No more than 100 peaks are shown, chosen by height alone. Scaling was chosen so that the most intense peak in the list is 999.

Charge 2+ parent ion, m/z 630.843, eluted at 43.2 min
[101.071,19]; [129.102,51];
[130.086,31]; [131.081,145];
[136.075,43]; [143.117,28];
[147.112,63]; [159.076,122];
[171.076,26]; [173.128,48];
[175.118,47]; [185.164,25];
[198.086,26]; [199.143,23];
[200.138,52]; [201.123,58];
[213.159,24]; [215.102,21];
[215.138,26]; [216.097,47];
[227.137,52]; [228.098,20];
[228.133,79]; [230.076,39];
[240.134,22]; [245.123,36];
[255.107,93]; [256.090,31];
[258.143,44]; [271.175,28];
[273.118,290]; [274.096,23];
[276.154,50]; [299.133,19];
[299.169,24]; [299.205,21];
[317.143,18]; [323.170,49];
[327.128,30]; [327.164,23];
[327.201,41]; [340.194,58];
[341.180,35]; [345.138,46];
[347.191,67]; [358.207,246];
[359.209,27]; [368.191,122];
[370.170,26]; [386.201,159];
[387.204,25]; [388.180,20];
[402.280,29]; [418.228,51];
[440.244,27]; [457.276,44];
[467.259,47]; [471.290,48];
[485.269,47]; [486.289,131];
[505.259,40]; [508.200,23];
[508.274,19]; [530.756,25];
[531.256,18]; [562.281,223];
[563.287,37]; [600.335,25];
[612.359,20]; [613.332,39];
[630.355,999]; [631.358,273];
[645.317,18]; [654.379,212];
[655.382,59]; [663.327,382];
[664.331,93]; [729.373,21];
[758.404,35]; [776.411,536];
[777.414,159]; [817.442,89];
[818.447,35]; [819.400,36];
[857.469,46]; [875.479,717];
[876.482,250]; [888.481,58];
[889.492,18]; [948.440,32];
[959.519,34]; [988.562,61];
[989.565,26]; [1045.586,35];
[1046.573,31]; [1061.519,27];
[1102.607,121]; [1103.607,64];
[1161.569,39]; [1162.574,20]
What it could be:
- SAGGIVLTGSAAEK - almost certain
Elemental formula: C53H93N15O20
Explained intensity: 60%
Measured neutral mass: 1259.671 Da
Fragment assignments: [(129.102, "y1-H2O"), (130.086, "y1-NH3"), (131.081, "a2"), (147.112, "y1"), (159.076, "b2"), (185.164, "IV-CO internal"), (198.086, "b3-H2O"), (213.159, "IV internal"), (215.138, "LT internal"), (216.097, "b3"), (228.133, "GGI internal"), (245.123, "a4"), (255.107, "b4-H2O"), (258.143, "y2-H2O"), (273.118, "b4"), (276.154, "y2"), (299.169, "AGGI internal"), (317.143, "TGSA internal"), (327.201, "GGIV internal"), (347.191, "y3"), (358.207, "a5"), (359.209, "a5 M+1"), (368.191, "b5-H2O"), (386.201, "b5"), (387.204, "b5 M+1"), (418.228, "y4"), (457.276, "a6"), (467.259, "b6-H2O"), (485.269, "b6"), (505.259, "y5"), (562.281, "y6"), (563.287, "y6 M+1"), (645.317, "y7-H2O"), (663.327, "y7"), (664.331, "y7 M+1"), (758.404, "y8-H2O"), (776.411, "y8"), (777.414, "y8 M+1"), (857.469, "y9-H2O"), (875.479, "y9"), (876.482, "y9 M+1"), (988.562, "y10"), (989.565, "y10 M+1"), (1045.586, "y11"), (1102.607, "y12"), (1103.607, "y12 M+1")]

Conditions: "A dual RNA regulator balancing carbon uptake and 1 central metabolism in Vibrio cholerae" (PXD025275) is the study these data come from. Material from Vibrio cholerae O1 biovar El Tor str. N16961 was analysed. Experimental condition: material: cell lysate immunoprecipitate; genotype: wild type with SPA-tagged vcdP over-expression plasmid; treatment: anti-FLAG pull-down; medium: LB; time: mid-log phase. Protease for the digest: trypsin. The fragmentation method was HCD, and the measurements were made on Q Exactive Plus.